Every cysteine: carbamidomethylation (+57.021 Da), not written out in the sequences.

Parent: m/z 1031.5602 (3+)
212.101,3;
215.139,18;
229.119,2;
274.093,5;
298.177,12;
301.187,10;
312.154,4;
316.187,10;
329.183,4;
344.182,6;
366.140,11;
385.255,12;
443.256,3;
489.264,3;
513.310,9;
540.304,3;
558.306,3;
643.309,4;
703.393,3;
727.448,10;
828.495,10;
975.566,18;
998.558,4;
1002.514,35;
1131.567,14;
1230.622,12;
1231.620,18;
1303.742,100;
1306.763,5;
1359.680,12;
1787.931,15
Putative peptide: (ac)-M(ox)QIFVKTLTGKTITLEVEPSDTIENVK, probability 90%
Formula: C137H230N32O46S
Monoisotopic mass: 3091.6363 Da
Precursor mass error: +7.3 ppm
Intensity explained: 32%
Backbone bonds with an ion: 7 of 26
Fragment annotation: y4 = 489.264; y6 = 703.393; y9 = 1002.514; y10 = 1131.567; y11 = 1230.622; y12 = 1359.680; y16 = 1787.931; int. TLT-H2O = 298.177; int. TLT = 316.187; int. TLE = 344.182

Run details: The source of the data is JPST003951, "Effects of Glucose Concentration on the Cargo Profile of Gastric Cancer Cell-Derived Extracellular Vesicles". Origin (species): Mus musculus. Conditions of this sample: strain: GAN-KP gastric cancer cells; material: extracellular vesicles from conditioned medium. Digested with trypsin. The instrument was Q Exactive.